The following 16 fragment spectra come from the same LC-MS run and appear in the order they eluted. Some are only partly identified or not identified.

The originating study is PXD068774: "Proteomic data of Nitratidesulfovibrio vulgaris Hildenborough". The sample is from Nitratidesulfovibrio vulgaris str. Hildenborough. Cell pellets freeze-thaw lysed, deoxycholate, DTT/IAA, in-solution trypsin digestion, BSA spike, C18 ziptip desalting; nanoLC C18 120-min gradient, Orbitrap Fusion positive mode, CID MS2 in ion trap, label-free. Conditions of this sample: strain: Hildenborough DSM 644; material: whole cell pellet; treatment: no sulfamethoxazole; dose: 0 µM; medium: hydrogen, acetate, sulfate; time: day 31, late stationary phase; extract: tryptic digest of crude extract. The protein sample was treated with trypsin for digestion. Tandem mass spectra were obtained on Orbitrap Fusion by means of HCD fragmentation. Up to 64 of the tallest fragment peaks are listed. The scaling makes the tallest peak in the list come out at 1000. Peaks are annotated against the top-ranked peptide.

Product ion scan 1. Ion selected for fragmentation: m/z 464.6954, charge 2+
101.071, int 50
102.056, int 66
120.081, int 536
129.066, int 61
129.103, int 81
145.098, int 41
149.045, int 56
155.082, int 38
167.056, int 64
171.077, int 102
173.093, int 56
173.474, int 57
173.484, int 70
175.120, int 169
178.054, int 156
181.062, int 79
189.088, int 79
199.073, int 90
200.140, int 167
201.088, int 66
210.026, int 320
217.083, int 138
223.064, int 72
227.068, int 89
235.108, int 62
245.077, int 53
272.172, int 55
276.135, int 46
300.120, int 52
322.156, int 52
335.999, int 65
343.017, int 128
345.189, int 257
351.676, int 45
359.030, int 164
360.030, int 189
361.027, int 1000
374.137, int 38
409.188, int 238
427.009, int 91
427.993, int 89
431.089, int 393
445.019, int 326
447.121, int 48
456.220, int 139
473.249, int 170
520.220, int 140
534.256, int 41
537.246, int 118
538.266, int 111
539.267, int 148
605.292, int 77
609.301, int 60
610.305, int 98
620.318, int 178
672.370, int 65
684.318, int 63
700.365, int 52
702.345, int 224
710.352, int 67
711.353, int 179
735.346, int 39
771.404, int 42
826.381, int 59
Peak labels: 175.12 -> y1; 322.16 -> y2; 409.19 -> y3; 537.25 -> y4; 684.32 -> y5; 245.08 -> b2; 345.19 -> y3-CH4SO; 473.25 -> y4-CH4SO; 520.22 -> y4-NH3; 620.32 -> y5-CH4SO; 735.35 -> y6-CH4SO; 227.07 -> b2-H2O; 374.14 -> b3-H2O; 102.06 -> a1; 217.08 -> a2; 101.07 -> Q immonium; 120.08 -> F immonium
Peptide candidates: {"EDFQSM(+15.99)R": "fairly high"}
Formula: C37H57N11O15S; Explained intensity: 29%; Termini: one end was not made by the enzyme

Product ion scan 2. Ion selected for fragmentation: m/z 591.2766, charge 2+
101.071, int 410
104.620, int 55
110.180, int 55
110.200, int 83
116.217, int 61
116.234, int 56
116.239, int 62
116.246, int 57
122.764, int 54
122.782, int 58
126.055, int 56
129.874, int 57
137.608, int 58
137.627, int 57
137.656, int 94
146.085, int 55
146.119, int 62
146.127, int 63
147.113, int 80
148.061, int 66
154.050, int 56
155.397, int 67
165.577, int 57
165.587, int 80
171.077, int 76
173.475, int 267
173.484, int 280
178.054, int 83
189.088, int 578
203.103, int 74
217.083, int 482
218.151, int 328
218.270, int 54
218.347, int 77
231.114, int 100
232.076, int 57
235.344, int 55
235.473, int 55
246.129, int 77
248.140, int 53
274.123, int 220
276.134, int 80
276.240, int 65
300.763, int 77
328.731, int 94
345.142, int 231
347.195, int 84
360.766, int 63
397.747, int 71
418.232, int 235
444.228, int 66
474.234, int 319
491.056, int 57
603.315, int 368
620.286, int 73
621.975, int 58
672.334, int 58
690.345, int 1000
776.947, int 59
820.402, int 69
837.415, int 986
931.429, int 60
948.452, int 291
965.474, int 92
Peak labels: 147.11 -> y1; 218.15 -> y2; 347.20 -> y3; 418.23 -> y4; 603.32 -> y6; 690.35 -> y7; 837.42 -> y8; 965.47 -> y9; 217.08 -> b2; 345.14 -> b3; 672.33 -> y7-H2O; 948.45 -> y9-NH3; 474.23 -> y9-H2O^2+; 189.09 -> a2; 248.14 -> int. QF-CO; 276.13 -> int. QF; 101.07 -> Q immonium
Peptide candidates: {"SEQFSGQAEAK": "high"}
Formula: C49H76N14O20; Explained intensity: 61%; Termini: one end was not made by the enzyme

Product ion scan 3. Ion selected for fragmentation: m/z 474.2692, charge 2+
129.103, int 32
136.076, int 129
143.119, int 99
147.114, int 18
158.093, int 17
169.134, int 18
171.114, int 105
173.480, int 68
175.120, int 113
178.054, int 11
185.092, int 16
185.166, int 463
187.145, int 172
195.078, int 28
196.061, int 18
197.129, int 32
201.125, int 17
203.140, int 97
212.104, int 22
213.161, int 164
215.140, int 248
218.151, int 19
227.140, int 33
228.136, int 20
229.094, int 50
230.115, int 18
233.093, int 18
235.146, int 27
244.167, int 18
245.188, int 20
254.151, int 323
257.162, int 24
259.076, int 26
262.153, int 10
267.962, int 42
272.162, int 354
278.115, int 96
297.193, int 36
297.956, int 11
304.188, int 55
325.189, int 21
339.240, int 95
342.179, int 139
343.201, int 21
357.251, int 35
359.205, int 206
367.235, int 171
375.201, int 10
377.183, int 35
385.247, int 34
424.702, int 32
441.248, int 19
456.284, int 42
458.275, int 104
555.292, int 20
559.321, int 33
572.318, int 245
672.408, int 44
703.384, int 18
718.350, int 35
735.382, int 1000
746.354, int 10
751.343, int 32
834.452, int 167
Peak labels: 175.12 -> y1; 262.15 -> y2; 359.21 -> y3; 458.28 -> y4; 572.32 -> y5; 735.38 -> y6; 834.45 -> y7; 213.16 -> b2; 158.09 -> y1-NH3; 342.18 -> y3-NH3; 441.25 -> y4-NH3; 555.29 -> y5-NH3; 718.35 -> y6-NH3; 185.17 -> a2; 169.13 -> int. VP-CO; 185.09 -> int. PS; 197.13 -> int. VP; 278.12 -> int. YN; 377.18 -> int. VYN; 136.08 -> Y immonium
Peptide candidates: {"IVYNVPSR": "high"}
Formula: C43H70N12O12; Explained intensity: 54%; Termini: one end was not made by the enzyme

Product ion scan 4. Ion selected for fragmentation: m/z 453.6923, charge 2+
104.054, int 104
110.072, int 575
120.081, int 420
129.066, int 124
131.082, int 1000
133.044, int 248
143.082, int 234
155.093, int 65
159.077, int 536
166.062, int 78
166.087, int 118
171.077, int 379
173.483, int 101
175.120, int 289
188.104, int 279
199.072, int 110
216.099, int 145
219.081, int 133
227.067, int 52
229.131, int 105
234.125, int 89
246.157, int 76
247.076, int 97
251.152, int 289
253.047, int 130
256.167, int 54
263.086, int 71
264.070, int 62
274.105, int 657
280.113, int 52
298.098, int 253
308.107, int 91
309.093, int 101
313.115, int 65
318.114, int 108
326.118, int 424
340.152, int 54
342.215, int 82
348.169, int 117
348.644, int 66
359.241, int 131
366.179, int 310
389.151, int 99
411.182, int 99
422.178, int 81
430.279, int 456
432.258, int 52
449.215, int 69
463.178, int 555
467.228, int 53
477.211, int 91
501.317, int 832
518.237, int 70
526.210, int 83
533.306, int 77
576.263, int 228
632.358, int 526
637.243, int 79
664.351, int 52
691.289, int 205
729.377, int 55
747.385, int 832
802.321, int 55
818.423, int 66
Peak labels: 166.09 -> y1; 326.12 -> y2; 463.18 -> y3; 576.26 -> y4; 691.29 -> y5; 216.10 -> b2; 308.11 -> y2-H2O; 199.07 -> b2-NH3; 313.12 -> b3-H2O; 188.10 -> a2; 366.18 -> int. DIH; 411.18 -> int. IHC(+57.02); 467.23 -> int. TDIH; 526.21 -> int. DIHC(+57.02); 110.07 -> H immonium; 120.08 -> F immonium; 133.04 -> C(cam) immonium
Peptide candidates: {"NTDIHC(+57.02)F": "high"}
Formula: C38H55N11O13S; Explained intensity: 30%; Termini: one end was not made by the enzyme

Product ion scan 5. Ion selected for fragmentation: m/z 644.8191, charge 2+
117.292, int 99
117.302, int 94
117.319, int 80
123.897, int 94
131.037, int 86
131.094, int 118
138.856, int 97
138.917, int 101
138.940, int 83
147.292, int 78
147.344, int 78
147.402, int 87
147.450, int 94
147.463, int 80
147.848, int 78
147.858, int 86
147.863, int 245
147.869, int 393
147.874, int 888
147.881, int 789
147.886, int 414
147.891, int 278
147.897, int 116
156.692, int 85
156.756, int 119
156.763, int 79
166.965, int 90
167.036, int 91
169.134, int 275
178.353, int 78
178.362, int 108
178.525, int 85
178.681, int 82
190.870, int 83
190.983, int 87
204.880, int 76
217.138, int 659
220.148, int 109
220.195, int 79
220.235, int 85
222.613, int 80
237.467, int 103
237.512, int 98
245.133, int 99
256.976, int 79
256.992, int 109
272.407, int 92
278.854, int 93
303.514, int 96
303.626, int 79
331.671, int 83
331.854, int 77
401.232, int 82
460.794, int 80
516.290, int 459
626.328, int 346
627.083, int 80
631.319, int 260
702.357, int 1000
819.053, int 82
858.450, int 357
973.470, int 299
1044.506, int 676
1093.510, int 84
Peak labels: 516.29 -> y5; 631.32 -> y6; 702.36 -> y7; 858.45 -> y9; 973.47 -> y10; 1044.51 -> y11; 245.13 -> b2; 217.14 -> a2
Peptide candidates: {"IMADGVAN(+0.98)GQGVR": "high"}
Formula: C52H89N17O19S; Explained intensity: 32%

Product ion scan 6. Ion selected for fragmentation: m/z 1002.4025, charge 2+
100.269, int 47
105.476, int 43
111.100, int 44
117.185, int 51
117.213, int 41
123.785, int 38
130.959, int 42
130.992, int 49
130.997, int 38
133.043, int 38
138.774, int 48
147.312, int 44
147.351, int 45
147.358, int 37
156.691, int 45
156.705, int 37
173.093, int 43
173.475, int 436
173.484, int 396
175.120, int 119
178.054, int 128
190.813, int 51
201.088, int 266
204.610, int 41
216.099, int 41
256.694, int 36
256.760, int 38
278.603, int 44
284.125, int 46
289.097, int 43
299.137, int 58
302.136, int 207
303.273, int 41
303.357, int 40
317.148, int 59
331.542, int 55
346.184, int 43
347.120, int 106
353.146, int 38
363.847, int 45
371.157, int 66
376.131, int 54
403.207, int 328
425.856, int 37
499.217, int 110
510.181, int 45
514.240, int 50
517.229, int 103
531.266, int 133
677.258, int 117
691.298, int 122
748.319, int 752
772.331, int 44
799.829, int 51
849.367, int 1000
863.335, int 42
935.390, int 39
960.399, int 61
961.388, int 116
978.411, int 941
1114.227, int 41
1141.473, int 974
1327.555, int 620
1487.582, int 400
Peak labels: 175.12 -> y1; 346.18 -> y3; 403.21 -> y4; 531.27 -> y5; 691.30 -> y6; 748.32 -> y7; 849.37 -> y8; 978.41 -> y9; 1141.47 -> y10; 1327.56 -> y11; 1487.58 -> y12; 201.09 -> b2; 302.14 -> b3; 517.23 -> b5; 677.26 -> b6; 863.34 -> b7; 514.24 -> y5-NH3; 960.40 -> y9-H2O; 961.39 -> y9-NH3; 284.13 -> b3-H2O; 371.16 -> b4-H2O; 499.22 -> b5-H2O; 173.09 -> a2; 216.10 -> int. SQ; 289.10 -> int. QC(+57.02); 299.14 -> int. TSQ-H2O; 317.15 -> int. TSQ; 347.12 -> int. C(+57.02)W; 376.13 -> int. SQC(+57.02); 510.18 -> int. C(+57.02)WY; 133.04 -> C(cam) immonium
Peptide candidates: {"AETSQC(+57.02)WYETGC(+57.02)QGGNR": "high"}
Formula: C80H118N26O31S2; Explained intensity: 76%; Termini: one end was not made by the enzyme

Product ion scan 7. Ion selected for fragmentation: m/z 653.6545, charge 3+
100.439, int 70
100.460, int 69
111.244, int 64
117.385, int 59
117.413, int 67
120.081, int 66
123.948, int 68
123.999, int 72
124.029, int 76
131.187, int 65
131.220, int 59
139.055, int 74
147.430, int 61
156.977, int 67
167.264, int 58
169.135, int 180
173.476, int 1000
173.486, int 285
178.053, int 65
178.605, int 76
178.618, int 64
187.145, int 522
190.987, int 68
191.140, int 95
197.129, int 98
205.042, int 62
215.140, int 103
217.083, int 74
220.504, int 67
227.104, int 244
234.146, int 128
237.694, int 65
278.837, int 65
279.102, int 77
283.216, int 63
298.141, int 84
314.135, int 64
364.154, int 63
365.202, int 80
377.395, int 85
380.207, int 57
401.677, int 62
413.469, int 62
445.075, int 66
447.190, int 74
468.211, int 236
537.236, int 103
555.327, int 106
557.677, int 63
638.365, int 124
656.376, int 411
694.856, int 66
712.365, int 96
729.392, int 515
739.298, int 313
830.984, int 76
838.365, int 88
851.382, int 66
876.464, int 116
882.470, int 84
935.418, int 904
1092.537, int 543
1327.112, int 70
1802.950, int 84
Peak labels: 234.15 -> y2; 537.24 -> y5; 739.30 -> y7; 838.37 -> y8; 935.42 -> y9; 468.21 -> y9^2+; 555.33 -> b5; 656.38 -> b6; 882.47 -> b8; 638.37 -> b6-H2O; 298.14 -> int. PEA
Peptide candidates: {"(+57.02)-KQVAATPEAAPVSDMGDSK": "very low"}

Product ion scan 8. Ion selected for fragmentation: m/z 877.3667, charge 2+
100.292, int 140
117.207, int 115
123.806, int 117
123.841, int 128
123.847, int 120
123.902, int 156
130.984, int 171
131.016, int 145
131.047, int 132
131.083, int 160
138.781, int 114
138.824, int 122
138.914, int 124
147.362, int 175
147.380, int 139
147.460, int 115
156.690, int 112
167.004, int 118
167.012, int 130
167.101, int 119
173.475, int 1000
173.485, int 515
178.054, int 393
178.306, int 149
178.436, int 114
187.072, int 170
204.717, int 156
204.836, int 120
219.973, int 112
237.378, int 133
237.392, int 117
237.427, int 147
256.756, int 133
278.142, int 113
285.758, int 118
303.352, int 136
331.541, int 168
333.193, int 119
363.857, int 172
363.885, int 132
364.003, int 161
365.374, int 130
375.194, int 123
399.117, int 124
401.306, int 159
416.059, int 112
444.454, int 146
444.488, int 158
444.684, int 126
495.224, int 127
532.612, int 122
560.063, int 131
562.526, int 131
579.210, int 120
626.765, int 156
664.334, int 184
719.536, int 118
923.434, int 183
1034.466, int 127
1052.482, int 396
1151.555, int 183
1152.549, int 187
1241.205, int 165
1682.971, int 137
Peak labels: 333.19 -> y2; 664.33 -> y5; 923.43 -> y7; 1052.48 -> y8; 1151.56 -> y9; 187.07 -> b2; 1034.47 -> y8-H2O; 399.12 -> b4-H2O; 1152.55 -> y9 isotope
Peptide candidates: {"ADDDGEVEC(+57.02)VTTEWK": "fairly high"}
Formula: C72H108N18O31S; Explained intensity: 16%; Termini: one end was not made by the enzyme

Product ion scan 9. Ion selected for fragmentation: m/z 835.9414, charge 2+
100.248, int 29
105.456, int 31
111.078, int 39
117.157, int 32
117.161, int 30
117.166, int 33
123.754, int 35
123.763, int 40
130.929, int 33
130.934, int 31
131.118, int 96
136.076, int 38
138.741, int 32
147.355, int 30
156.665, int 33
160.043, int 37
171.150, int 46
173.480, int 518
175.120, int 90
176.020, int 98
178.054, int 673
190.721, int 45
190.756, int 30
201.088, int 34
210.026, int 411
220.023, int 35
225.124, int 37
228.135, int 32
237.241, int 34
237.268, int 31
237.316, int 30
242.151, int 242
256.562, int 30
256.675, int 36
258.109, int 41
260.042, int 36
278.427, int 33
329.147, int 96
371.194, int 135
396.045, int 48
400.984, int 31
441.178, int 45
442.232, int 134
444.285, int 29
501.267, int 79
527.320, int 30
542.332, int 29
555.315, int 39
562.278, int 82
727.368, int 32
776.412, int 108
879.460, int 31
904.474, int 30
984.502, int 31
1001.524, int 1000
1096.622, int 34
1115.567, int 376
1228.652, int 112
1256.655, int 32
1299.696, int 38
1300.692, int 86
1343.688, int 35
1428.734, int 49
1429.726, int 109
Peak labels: 175.12 -> y1; 562.28 -> y4; 776.41 -> y6; 904.47 -> y7; 1001.52 -> y8; 501.27 -> y8^2+; 1115.57 -> y9; 1228.65 -> y10; 1299.70 -> y11; 1428.73 -> y12; 242.15 -> b2; 371.19 -> b3; 442.23 -> b4; 555.32 -> b5; 984.50 -> y8-NH3; 225.12 -> b2-NH3; 527.32 -> a5; 201.09 -> int. EA; 228.14 -> int. LN; 258.11 -> int. QE; 329.15 -> int. QEA; 1300.69 -> y11 isotope; 1429.73 -> y12 isotope
Peptide candidates: {"LQEALNPQTLC(+57.02)VQR at M+1": "high"}
Formula: C70H120N22O23S; Explained intensity: 50%

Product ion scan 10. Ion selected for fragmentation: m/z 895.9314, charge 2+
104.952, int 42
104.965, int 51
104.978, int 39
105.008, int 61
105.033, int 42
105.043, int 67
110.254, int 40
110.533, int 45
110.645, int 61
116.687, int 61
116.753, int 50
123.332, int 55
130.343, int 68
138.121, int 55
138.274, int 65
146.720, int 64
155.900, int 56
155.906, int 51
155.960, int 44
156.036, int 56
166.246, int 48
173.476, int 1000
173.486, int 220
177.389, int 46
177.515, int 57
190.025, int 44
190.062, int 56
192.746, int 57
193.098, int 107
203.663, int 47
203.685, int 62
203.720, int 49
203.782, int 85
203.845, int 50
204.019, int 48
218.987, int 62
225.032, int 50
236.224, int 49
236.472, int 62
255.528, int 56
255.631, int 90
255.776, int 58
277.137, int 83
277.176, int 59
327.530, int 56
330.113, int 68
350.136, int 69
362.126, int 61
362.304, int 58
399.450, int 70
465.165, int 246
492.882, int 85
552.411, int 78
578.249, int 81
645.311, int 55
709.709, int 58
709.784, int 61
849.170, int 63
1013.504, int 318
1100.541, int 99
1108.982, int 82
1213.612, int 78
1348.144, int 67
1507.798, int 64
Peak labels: 1013.50 -> y9; 1100.54 -> y10; 1213.61 -> y11; 350.14 -> b2; 465.17 -> b3; 578.25 -> b4; 193.10 -> a1
Peptide candidates: {"(+57.02)-YEDLLSPAAQENIDR": "very low"}

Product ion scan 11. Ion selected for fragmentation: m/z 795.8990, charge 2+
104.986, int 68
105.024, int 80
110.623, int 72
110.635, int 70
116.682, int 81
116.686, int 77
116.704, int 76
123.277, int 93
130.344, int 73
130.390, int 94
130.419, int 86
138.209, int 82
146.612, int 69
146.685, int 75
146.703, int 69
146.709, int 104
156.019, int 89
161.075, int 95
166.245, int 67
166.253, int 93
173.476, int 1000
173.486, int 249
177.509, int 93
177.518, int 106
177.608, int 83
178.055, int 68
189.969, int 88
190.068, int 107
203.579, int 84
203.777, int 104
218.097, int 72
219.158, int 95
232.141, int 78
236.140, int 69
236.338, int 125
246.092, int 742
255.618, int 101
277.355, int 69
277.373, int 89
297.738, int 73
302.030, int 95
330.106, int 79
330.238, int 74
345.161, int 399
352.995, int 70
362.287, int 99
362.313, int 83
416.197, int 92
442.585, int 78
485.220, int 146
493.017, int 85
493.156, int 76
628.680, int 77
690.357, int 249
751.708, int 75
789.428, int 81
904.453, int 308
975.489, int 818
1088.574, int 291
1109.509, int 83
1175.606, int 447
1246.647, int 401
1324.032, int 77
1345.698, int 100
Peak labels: 232.14 -> y2; 690.36 -> y6; 789.43 -> y7; 904.45 -> y8; 975.49 -> y9; 1088.57 -> y10; 1175.61 -> y11; 1246.65 -> y12; 246.09 -> b2; 345.16 -> b3; 416.20 -> b4; 485.22 -> b5-H2O; 161.08 -> a1; 218.10 -> a2
Peptide candidates: {"(+57.02)-MGVASIADVTQTQGR": "medium"}

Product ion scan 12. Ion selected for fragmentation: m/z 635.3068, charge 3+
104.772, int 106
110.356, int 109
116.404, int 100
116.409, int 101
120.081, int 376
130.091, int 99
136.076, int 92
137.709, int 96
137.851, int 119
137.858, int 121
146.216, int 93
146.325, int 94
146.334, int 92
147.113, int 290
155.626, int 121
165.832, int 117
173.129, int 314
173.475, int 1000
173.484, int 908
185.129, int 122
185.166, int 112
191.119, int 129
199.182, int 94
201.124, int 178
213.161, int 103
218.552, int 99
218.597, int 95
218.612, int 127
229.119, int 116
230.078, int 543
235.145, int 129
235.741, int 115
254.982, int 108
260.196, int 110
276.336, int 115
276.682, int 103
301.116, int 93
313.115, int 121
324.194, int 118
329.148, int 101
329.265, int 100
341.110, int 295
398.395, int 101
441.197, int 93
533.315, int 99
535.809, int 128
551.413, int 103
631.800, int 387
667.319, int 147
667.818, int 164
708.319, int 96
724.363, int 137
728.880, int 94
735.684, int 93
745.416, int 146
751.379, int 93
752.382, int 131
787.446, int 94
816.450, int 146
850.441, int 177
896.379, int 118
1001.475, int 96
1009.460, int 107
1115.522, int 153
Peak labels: 147.11 -> y1; 260.20 -> y2; 533.32 -> y4; 1001.48 -> y8; 1115.52 -> y9; 631.80 -> y10^2+; 667.32 -> y11^2+; 230.08 -> b2; 301.12 -> b3; 341.11 -> b4-NH3; 120.08 -> F immonium; 667.82 -> y11^2+ isotope
Peptide candidates: {"DNAGVIAFNDTHDIC(+57.02)IK at M+1": "high"}
Formula: C81H127N23O28S; Explained intensity: 26%

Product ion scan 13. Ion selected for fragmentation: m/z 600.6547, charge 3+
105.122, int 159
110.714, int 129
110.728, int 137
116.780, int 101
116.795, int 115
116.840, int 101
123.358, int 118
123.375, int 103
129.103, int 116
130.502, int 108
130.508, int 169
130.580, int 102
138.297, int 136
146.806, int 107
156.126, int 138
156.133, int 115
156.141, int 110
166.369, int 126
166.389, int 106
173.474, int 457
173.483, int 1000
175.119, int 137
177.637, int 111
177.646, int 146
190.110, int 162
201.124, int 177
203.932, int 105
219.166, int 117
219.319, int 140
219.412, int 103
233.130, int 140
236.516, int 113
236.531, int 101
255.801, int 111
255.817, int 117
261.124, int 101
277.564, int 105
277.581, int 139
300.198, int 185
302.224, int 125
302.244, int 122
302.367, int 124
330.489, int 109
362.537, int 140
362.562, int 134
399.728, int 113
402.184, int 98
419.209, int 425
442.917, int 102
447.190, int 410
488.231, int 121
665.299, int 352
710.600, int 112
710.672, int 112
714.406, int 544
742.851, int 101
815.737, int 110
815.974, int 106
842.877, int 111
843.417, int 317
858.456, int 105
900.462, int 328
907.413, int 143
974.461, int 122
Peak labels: 175.12 -> y1; 300.20 -> y5^2+; 488.23 -> b4; 900.46 -> b8
Peptide candidates: {"KAC(+57.02)QLIADNADPTLIR at M+1": "medium"}

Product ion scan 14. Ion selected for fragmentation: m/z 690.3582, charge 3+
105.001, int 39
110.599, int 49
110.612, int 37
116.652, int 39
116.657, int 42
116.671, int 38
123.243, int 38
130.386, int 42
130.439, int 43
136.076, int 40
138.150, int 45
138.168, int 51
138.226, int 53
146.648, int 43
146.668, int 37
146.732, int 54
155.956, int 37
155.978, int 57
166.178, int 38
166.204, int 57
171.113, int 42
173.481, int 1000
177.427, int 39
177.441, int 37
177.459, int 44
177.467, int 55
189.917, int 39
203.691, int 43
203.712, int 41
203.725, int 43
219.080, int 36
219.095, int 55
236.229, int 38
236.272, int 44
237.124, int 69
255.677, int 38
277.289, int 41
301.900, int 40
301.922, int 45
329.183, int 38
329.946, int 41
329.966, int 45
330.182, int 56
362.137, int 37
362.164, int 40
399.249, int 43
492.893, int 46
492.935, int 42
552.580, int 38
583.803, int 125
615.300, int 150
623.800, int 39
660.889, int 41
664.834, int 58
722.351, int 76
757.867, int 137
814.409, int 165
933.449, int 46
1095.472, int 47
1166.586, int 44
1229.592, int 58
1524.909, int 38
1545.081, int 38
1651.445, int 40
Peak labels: 1229.59 -> y12; 615.30 -> y12^2+; 664.83 -> y13^2+; 722.35 -> y14^2+; 757.87 -> y15^2+; 814.41 -> y16^2+; 171.11 -> b2; 329.18 -> b4
Peptide candidates: {"VASAILADVGGDTSH(+57.02)AAITSR": "very low", "VASAILADVGGD(+57.02)TSHAAITSR": "very low"}
The site of the modification is ambiguous.

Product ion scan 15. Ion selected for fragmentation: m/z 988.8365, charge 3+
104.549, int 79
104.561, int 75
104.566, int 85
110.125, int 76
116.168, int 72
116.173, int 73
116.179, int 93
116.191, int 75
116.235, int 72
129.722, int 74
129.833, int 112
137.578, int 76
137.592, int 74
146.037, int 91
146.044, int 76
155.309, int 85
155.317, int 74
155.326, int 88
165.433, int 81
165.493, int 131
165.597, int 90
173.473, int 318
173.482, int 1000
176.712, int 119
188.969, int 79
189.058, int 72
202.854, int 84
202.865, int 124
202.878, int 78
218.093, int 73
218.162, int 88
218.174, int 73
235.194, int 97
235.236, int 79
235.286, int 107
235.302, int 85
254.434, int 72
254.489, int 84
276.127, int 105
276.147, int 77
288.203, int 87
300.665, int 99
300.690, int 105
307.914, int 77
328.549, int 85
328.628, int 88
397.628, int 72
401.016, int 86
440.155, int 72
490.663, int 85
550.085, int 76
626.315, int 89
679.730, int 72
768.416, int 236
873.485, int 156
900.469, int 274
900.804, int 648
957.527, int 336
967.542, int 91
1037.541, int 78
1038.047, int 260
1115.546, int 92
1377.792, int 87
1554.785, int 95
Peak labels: 288.20 -> y2; 967.54 -> y8; 768.42 -> y14^2+; 873.49 -> y16^2+; 957.53 -> y18^2+; 1037.54 -> y19^2+; 900.47 -> y26^3+; 900.80 -> y26^3+ isotope; 1038.05 -> y19^2+ isotope
Peptide candidates: {"YTPGGATELC(+57.02)PAPLPAEVTAHVQDVTLR at M+1": "low"}

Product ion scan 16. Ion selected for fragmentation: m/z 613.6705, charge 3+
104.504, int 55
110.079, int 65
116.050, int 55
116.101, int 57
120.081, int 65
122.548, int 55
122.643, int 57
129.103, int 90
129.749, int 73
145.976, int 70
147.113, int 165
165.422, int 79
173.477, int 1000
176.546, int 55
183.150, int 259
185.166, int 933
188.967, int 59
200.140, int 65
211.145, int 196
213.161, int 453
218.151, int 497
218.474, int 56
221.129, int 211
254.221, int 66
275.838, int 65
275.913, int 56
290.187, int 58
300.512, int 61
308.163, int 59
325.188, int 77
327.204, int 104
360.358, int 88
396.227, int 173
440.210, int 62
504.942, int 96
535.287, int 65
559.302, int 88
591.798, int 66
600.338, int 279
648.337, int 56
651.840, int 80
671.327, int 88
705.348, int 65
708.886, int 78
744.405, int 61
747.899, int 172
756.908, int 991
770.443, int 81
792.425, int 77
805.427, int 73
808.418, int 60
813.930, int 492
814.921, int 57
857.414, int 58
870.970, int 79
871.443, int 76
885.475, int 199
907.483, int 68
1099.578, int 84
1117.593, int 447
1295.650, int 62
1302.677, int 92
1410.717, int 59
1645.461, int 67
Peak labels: 147.11 -> y1; 218.15 -> y2; 600.34 -> y6; 770.44 -> y8; 1117.59 -> y11; 559.30 -> y11^2+; 1302.68 -> y13; 651.84 -> y13^2+; 756.91 -> y15^2+; 504.94 -> y15^3+; 813.93 -> y16^2+; 213.16 -> b2; 327.20 -> b3; 129.10 -> y1-H2O; 200.14 -> y2-H2O; 1099.58 -> y11-H2O; 747.90 -> y15-H2O^2+; 185.17 -> a2; 183.15 -> int. PL-CO; 211.15 -> int. PL; 325.19 -> int. LNP; 396.23 -> int. PLGQ
Peptide candidates: {"VLNPLGQPIDGLGPLDAK, carrying a sodium ion in place of a proton (+21.982 Da) at an undetermined site": "low"}